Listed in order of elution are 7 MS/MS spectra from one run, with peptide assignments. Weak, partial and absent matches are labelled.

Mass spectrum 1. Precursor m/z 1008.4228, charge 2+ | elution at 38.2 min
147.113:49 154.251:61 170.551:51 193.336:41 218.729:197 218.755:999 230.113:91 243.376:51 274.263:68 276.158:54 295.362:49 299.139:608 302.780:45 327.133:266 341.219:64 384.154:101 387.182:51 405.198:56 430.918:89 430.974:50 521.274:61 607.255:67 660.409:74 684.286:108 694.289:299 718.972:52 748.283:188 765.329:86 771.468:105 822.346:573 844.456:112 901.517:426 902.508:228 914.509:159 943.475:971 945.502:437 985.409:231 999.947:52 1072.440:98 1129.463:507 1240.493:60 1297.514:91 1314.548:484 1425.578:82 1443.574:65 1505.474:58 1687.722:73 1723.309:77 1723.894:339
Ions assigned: 147.113 y1 +K | 276.158 y2 +E | 405.198 y3 +E | 607.255 y5 +SD | 694.289 y6 +S | 765.329 y7 +A | 822.346 y8 +G | 985.409 y9 +Y | 1072.440 y10 +S | 1129.463 y11 +G | 1314.548 y13 +GQ | 1687.722 y17 | 327.133 b2 +YY | 384.154 b3 +G | 387.182 y3-H2O | 1240.493 y12-NH3 | 1297.514 y13-NH3 | 1425.578 y14-NH3 | 299.139 a2 | 230.113 int TQ
Possible sequences:
1. YYGSTQGQGSYGASSDEEK selected as M+2 | 0.99

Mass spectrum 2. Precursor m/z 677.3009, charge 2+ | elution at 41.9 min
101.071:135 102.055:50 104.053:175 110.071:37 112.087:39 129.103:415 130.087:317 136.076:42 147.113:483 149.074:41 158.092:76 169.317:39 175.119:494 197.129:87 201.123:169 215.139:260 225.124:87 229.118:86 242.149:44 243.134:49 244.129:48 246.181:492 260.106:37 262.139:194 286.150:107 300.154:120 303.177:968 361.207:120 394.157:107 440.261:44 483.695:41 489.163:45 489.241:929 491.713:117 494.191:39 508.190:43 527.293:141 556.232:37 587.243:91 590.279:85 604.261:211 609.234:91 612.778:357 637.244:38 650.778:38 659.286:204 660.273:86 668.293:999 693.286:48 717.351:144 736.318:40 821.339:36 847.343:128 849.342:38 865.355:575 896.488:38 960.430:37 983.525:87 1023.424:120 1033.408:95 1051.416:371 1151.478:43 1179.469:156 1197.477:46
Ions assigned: 175.119 y1 +R | 303.177 y2 +Q | 489.241 y4 +GE | 604.261 y5 +D | 717.351 y6 +L | 960.430 y8 +NE | 556.232 y9 2+ +E[Cation:Na] | 612.778 y10 2+ +L | 243.134 b2 +EL | 394.157 b3 +E[Cation:Na] | 637.244 b5 +NE | 865.355 b7 +LD | 1051.416 b9 +GE | 1179.469 b10 +Q | 158.092 y1-NH3 | 286.150 y2-NH3 | 587.243 y5-NH3 | 225.124 b2-H2O | 847.343 b7-H2O | 1033.408 b9-H2O | 102.055 a1 | 215.139 a2 | 1023.424 a9 | 1151.478 a10 | 668.293 prec-H2O 2+ | 201.123 int LD-CO | 229.118 int LD | 101.071 imm. Q | 112.087 imm. R-NH3
Possible sequences:
1. ELENELDGEQR + a sodium ion in place of a proton (+21.982 Da) (site open) | 0.90

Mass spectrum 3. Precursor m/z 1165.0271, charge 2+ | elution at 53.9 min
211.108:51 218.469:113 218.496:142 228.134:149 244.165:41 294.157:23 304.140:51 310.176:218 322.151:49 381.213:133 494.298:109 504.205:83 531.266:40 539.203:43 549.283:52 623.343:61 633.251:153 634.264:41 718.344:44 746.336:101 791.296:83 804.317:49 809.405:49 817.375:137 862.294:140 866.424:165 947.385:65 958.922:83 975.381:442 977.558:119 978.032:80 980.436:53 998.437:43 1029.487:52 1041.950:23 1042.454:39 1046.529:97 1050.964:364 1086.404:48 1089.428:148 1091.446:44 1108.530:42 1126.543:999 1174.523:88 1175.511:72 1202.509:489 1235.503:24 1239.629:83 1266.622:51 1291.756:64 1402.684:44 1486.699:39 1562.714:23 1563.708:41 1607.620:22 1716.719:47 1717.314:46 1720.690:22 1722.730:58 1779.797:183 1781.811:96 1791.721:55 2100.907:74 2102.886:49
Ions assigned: 310.176 y2 +YK | 381.213 y3 +A | 494.298 y4 +L | 623.343 y5 +E | 809.405 y7 +GE | 866.424 y8 +G | 1029.487 y9 +Y | 1126.543 y10 +P | 1239.629 y11 +I | 1402.684 y12 +Y | 1562.714 y13 +C[Carbamidomethyl] | 1722.730 y14 +C[Carbamidomethyl] | 1779.797 y15 +G | 958.922 y16 2+ +H | 2100.907 y18 +PS | 1050.964 y18 2+ | 228.134 b2 +VQ | 549.283 b5 +PSH | 1089.428 b9 | 1202.509 b10 +I | 1108.530 y10-H2O | 1041.950 y18-H2O 2+ | 1042.454 y18-NH3 2+ | 211.108 b2-NH3 | 531.266 b5-H2O | 304.140 int PSH-H2O | 322.151 int PSH | 539.203 int PSHGC[Carbamidomethyl] | 633.251 int PYGGEE | 1563.708 y13 13C
Possible sequences:
1. VQPSHGC[Carbamidomethyl]C[Carbamidomethyl]YIPYGGEELAYK selected as M+1 | 0.99

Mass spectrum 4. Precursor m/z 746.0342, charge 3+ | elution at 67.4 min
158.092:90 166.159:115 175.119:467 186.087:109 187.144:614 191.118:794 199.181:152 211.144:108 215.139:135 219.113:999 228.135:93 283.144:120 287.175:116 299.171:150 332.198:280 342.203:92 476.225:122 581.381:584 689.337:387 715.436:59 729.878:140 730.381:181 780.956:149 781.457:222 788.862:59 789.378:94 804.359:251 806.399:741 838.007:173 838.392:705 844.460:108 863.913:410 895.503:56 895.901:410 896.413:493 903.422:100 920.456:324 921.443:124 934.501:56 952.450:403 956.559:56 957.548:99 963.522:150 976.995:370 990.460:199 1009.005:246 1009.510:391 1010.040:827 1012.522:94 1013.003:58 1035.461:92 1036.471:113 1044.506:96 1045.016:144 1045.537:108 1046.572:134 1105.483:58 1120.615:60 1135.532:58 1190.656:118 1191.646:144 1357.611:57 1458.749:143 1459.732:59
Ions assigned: 175.119 y1 +R | 476.225 y3 +WD | 689.337 y5 +NV | 804.359 y6 +D | 903.422 y7 +V | 990.460 y8 +S | 1105.483 y9 +D | 788.862 y13 2+ | 838.392 y14 2+ +V | 895.901 y15 2+ +D | 952.450 y16 2+ +L | 1009.005 y17 2+ +L | 1044.506 y18 2+ +A | 219.113 b2 +FA | 332.198 b3 +L | 158.092 y1-NH3 | 806.399 y14-CH4SO 2+ | 863.913 y15-CH4SO 2+ | 920.456 y16-CH4SO 2+ | 976.995 y17-CH4SO 2+ | 895.503 b8-NH3 | 191.118 a2 | 342.203 int LLD | 1009.510 y17 2+ 13C | 1045.016 y18 2+ 13C
Possible sequences:
1. FALLDVRPAM[Oxidation]DSVDNVWDR selected as M+1 | 0.99

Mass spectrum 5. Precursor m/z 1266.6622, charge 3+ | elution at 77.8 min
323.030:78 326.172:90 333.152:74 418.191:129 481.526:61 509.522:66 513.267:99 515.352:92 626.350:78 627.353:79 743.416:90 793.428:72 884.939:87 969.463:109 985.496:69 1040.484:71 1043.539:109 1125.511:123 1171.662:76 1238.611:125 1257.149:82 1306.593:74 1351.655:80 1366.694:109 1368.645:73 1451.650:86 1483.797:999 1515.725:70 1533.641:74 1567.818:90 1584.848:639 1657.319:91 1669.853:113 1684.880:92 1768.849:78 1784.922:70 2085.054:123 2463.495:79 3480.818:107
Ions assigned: 515.352 y5 | 1171.662 y11 | 1483.797 y14 +PSQ | 1584.848 y15 +T | 418.191 b4 | 1366.694 b13 | 1768.849 b17 | 884.939 b17 2+ | 1567.818 y15-NH3 | 513.267 b5-H2O | 626.350 b6-H2O | 627.353 b6-H2O 13C
Possible sequences:
1. TTNTILPTSHTQASSEVIETVTPSQAEEEVVAAIIK selected as M+3 | 0.60

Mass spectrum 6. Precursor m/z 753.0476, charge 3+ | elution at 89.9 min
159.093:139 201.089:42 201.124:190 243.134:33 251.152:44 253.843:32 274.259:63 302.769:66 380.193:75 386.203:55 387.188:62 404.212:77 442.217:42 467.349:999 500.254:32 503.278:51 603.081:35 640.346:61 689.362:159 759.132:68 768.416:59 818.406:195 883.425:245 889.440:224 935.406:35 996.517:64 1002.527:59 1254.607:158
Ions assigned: 404.212 y3 +QEK | 503.278 y4 +V | 689.362 y5 +W | 818.406 y6 +E | 889.440 y7 +A | 1002.527 y8 +L | 251.152 b2 +LH | 380.193 b3 +E | 640.346 b5 +FL | 768.416 b6 +Q | 883.425 b7 +D | 442.217 b7 2+ | 996.517 b8 +L | 1254.607 b10 +EE | 386.203 y3-H2O | 387.188 y3-NH3 | 201.089 int AE | 243.134 int LE | 500.254 int LAEW | 159.093 imm. W
Possible sequences:
1. LHEFLQDLEELAEWVQEK selected as M+1 | 0.99

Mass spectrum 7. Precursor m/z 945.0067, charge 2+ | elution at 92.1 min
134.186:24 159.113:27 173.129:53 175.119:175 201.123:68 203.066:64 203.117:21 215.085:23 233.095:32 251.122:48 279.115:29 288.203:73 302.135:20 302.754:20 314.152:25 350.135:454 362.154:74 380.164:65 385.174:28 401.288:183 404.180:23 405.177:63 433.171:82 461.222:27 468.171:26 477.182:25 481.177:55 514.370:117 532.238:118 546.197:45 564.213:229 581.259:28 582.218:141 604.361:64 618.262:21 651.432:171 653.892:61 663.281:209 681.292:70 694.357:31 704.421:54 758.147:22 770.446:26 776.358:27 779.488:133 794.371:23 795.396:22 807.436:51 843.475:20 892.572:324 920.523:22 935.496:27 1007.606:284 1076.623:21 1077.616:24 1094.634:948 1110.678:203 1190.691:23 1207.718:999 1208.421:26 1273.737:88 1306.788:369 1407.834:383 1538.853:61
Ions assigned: 175.119 y1 +R | 288.203 y2 +I | 401.288 y3 +L | 514.370 y4 +I | 651.432 y5 +H | 779.488 y6 +Q | 892.572 y7 +L | 1007.606 y8 +D | 1094.634 y9 +S | 1207.718 y10 +L | 604.361 y10 2+ | 1306.788 y11 +V | 653.892 y11 2+ | 1407.834 y12 +T | 704.421 y12 2+ | 843.475 y14 2+ +FM | 203.066 b2 +SD | 350.135 b3 +F | 481.177 b4 +M | 582.218 b5 +T | 681.292 b6 +V | 794.371 b7 +L | 1076.623 y9-H2O | 1077.616 y9-NH3 | 1190.691 y10-NH3 | 564.213 b5-H2O | 663.281 b6-H2O | 776.358 b7-H2O | 935.496 prec-H2O 2+ | 173.129 int TV-CO | 201.123 int TV | 215.085 int MT-H2O | 233.095 int MT | 251.122 int FM-CO | 279.115 int FM | 362.154 int FMT-H2O | 380.164 int FMT
Possible sequences:
1. SDFMTVLSDLQHILIR selected as M+1 | 0.99

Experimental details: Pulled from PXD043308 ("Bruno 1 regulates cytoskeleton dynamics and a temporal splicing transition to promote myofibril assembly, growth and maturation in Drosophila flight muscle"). The sample originates from Drosophila melanogaster. The sample: material: flight muscle. The digesting enzyme was trypsin. Acquired on Q Exactive HF with HCD.